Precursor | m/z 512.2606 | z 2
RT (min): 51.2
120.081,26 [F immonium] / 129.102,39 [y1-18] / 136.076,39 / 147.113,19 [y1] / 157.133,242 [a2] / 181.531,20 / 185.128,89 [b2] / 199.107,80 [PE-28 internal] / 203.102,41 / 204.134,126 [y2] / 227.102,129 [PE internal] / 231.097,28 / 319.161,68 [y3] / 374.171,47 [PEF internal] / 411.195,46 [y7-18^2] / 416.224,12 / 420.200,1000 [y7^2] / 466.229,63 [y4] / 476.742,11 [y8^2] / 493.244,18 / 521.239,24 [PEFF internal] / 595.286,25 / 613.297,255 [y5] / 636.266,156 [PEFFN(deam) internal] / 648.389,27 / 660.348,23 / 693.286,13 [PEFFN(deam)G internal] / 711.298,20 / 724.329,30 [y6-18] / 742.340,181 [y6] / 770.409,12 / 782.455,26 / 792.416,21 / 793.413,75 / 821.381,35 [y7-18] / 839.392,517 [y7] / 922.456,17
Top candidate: ALPEFFN(deam)GK (confidence 0.99)
Modified residues: deamidation on N7; Error: -0.6 ppm; Share of listed intensity explained: 89%; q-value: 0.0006; Stretches of unproven order: none

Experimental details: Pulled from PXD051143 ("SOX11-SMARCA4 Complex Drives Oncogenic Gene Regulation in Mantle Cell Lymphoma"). The sample analysed here came from Homo sapiens. Sample conditions: strain: JVM2; material: nuclear protein extract; genotype: BioID2-SOX11 fusion; treatment: doxycycline 0.1 ug/mL and biotin 50 uM; time: 24 h; extract: streptavidin pull-down of biotinylated proteins. Proteins were cut into peptides with trypsin. Acquisition: HCD on Orbitrap Fusion Lumos.